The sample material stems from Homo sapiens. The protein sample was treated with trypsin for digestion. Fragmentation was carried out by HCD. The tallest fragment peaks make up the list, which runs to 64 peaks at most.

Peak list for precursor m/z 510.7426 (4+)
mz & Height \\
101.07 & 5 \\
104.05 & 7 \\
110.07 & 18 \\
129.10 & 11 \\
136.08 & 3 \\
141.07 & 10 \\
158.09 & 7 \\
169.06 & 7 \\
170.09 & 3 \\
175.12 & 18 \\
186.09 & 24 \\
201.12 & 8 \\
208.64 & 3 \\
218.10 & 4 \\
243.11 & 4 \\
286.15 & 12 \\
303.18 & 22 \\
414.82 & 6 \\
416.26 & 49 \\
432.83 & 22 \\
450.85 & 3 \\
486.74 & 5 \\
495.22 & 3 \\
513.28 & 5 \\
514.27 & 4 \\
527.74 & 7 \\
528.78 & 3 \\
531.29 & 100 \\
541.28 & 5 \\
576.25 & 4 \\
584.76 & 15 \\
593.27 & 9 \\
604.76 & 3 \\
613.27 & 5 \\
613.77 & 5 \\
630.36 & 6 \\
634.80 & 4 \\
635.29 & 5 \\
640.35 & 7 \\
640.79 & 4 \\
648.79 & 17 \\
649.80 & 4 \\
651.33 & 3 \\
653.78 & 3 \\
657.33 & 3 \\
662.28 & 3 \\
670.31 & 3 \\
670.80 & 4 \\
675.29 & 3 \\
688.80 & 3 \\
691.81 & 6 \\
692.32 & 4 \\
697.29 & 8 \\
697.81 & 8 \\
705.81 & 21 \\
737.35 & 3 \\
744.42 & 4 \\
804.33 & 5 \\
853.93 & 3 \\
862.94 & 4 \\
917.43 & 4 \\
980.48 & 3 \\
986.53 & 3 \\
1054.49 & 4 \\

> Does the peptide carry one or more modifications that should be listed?
None.

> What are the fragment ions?
175.12 y1, 303.18 y2, 416.26 y3, 208.64 y3^2+, 531.29 y4, 630.36 y5, 186.09 b2, 527.74 b9^2+, 584.76 b10^2+, 648.79 b11^2+, 705.81 b12^2+, 286.15 y2-NH3, 513.28 y4-H2O, 514.27 y4-NH3, 169.06 b2-NH3, 697.29 b12-NH3^2+, 158.09 a2, 243.11 int(NQ), 495.22 int(DELH), 101.07 immonium Q, 104.05 immonium M, 110.07 immonium H

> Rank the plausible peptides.
ANMDKDELHNQNVDLQR, secure

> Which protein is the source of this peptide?
Dixin (DIXDC1, Q155Q3), residues 395 to 411.

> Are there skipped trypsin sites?
1 left uncut: after K5.